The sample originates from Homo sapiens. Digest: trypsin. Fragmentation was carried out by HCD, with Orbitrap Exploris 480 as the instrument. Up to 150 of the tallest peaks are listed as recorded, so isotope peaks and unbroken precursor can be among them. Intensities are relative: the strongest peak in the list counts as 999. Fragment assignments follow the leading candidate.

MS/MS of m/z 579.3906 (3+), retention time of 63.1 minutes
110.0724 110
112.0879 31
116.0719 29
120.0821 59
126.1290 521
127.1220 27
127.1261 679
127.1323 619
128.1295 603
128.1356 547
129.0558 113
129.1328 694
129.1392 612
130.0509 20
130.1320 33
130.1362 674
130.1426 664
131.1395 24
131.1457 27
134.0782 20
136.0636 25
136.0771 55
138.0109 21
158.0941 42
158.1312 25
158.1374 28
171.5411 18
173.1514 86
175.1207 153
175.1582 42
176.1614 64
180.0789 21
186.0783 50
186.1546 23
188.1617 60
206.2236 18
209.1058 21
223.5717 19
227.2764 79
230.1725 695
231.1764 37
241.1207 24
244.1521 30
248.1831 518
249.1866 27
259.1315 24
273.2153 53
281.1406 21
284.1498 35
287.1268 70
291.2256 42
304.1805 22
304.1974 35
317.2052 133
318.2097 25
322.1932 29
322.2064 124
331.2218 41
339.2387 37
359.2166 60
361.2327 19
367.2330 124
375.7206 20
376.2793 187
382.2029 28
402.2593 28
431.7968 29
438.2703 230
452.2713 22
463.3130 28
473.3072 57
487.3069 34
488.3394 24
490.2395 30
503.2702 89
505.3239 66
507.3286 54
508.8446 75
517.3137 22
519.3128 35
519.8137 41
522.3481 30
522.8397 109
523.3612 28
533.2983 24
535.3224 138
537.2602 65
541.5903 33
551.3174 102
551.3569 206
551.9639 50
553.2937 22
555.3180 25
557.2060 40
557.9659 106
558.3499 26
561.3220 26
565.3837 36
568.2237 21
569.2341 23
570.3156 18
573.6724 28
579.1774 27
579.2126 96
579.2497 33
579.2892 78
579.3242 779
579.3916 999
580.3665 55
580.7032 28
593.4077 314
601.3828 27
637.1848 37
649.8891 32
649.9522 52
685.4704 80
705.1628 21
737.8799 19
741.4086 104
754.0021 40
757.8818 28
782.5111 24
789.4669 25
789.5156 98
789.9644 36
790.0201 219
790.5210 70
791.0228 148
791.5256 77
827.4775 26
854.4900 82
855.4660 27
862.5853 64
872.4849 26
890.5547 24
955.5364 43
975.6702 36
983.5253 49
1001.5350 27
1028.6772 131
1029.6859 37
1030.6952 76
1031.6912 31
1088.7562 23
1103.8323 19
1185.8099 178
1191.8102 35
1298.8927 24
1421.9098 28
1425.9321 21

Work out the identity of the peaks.
376.2793 → y1
505.3239 → y2
862.5853 → y3
431.7968 → y3++
975.6702 → y4
488.3394 → y4++
1088.7562 → y5
1185.8099 → y6
593.4077 → y6++
1298.8927 → y7
649.9522 → y7++
685.4704 → y8++
367.2330 → b1
438.2703 → b2
551.3569 → b3
339.2387 → a1
523.3612 → a3
579.3916 → p+++
110.0724 → immonium H
230.1725 → whole tag
126.1290 → reporter
127.1220 → reporter
127.1261 → reporter
127.1323 → reporter
128.1295 → reporter
128.1356 → reporter
129.1328 → reporter
129.1392 → reporter
130.1320 → reporter
130.1362 → reporter
130.1426 → reporter
131.1395 → reporter
131.1457 → reporter
231.1764 → whole tag isotope

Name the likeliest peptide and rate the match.
[+229.1629]-HAIPIIK[+229.1629]EK[+229.1629] (prob. 0.99)

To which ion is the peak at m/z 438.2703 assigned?
The peak at m/z 438.2703 is the ion b2, which here means the first 2 residues (HA), charge 1+.

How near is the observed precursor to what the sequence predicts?
Expected m/z 579.3849; deviation +9.8 ppm.

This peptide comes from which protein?
ATP-dependent RNA helicase DDX3X (DDX3X, O00571), residues 209 to 217.

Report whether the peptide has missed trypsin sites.
n = 1; after K7.